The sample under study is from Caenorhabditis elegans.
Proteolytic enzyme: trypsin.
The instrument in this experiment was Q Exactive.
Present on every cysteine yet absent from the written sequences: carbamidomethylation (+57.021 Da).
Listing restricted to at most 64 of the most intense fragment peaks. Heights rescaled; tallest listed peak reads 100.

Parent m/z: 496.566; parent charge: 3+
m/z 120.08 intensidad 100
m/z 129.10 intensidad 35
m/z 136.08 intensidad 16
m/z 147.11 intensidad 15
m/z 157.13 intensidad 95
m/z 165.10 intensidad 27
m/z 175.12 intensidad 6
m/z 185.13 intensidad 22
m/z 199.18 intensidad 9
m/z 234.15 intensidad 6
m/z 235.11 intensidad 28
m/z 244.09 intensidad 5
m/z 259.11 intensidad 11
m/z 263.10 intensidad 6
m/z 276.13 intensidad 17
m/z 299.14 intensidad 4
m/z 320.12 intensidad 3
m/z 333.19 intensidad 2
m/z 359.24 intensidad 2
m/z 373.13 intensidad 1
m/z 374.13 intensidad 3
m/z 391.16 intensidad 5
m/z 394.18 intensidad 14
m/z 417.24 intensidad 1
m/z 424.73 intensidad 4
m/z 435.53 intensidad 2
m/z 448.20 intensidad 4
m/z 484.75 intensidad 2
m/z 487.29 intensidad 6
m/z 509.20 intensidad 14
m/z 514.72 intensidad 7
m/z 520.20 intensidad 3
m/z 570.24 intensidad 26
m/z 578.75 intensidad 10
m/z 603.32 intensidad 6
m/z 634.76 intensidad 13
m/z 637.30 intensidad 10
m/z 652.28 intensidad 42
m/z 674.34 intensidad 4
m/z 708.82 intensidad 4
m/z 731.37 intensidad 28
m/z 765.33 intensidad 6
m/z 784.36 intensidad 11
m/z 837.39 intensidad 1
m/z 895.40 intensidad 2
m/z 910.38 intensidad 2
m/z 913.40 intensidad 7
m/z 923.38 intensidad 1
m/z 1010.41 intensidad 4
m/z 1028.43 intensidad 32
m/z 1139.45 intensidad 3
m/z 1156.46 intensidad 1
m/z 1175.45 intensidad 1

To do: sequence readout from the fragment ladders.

From precursor m/z 496.566 and charge 3+, the neutral mass comes to 1486.676 Da.

In the y series, reading runs from the C-terminus and begins at water plus a proton (19.018):
y1 147.11: +128.09 = K
y2 234.15: +87.04 = S
y3 394.18: +160.03 = C(+57.02)
y4 509.20: +115.02 = D
y5 637.30: +128.10 = K
y6 784.36: +147.06 = F
y7 913.40: +129.04 = E
y8 1028.43: +115.03 = D
From the end of the y ladder to the whole peptide (MH+): 459.25 = an unassigned stretch

So far the sequence reads {459.25}DEFKDCSK, with masses in place of the unread parts.

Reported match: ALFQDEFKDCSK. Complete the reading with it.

- ALFQ: calculated 459.248, observed 459.25
Total: 1486.676 Da calculated, 1486.676 Da from the precursor.

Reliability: 0.99
Ions assigned: 147.11 is y1 | 234.15 is y2 | 394.18 is y3 | 509.20 is y4 | 637.30 is y5 | 784.36 is y6 | 913.40 is y7 | 1028.43 is y8 | 514.72 is y8(2+) | 578.75 is y9(2+) | 652.28 is y10(2+) | 708.82 is y11(2+) | 185.13 is b2 | 129.10 is y1-18 | 895.40 is y7-18 | 448.20 is y7-18(2+) | 1010.41 is y8-18 | 1139.45 is y9-17 | 570.24 is y9-17(2+) | 157.13 is a2 | 244.09 is internal QD | 276.13 is internal FQ | 373.13 is internal QDE | 391.16 is internal FQD | 120.08 is imm. F